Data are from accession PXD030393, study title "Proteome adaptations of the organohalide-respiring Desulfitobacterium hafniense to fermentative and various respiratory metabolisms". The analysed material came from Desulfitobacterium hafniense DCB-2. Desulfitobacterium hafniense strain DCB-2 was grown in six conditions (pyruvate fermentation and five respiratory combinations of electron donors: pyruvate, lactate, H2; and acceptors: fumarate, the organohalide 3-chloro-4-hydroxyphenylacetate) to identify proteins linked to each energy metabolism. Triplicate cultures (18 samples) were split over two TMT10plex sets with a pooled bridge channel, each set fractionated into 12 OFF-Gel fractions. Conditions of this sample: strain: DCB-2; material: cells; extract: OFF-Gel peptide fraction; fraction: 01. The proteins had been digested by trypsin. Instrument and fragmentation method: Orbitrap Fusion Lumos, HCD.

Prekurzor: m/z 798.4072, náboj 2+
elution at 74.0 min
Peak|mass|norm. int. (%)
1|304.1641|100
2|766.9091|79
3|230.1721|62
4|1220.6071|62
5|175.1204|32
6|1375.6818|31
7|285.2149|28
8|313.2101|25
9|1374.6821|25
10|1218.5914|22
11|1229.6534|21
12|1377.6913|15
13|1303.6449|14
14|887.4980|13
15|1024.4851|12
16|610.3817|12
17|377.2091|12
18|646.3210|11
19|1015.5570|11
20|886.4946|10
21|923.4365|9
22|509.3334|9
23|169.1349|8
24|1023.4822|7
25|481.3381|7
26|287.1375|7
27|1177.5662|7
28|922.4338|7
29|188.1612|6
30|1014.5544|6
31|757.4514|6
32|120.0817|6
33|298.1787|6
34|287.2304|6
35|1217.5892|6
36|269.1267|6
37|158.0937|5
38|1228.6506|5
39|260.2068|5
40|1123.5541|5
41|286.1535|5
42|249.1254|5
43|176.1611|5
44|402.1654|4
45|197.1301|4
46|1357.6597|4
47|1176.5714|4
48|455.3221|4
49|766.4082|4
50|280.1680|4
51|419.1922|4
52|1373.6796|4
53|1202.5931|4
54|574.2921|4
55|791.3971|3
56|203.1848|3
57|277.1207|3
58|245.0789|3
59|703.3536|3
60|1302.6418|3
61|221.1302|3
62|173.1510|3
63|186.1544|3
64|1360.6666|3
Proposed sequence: [TMT6plex]-M[Oxidation]PVTFEQVDER
ID confidence: confident, 99%
Runners-up: -
Modifications: a TMT 6/10/11-plex tag on the N-terminus and oxidation on M1; Monoisotopic mass: 1594.7864 Da; Precursor mass error: +8.4 ppm; Backbone bonds with an ion: 7 of 10; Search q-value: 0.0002; Organism: Desulfitobacterium hafniense
Identified fragments:
- 175.1204: y(1)
- 304.1641: y(2)
- 419.1922: y(3)
- 646.3210: y(5)
- 922.4338: y(7)
- 1023.4822: y(8)
- 377.2091: b(1)
- 158.0937: y(1)-NH3
- 286.1535: y(2)-H2O
- 287.1375: y(2)-NH3
- 402.1654: y(3)-NH3
- 509.3334: b(3)-CH4SO
- 610.3817: b(4)-CH4SO
- 757.4514: b(5)-CH4SO
- 886.4946: b(6)-CH4SO
- 1014.5544: b(7)-CH4SO
- 1228.6506: b(9)-CH4SO
- 766.4082: precursor-CH4SO^2
- 280.1680: internal-PVT-H2O
- 298.1787: internal-PVT
- 574.2921: internal-PVTFE
- 120.0817: Imm-F
- 230.1721: whole tag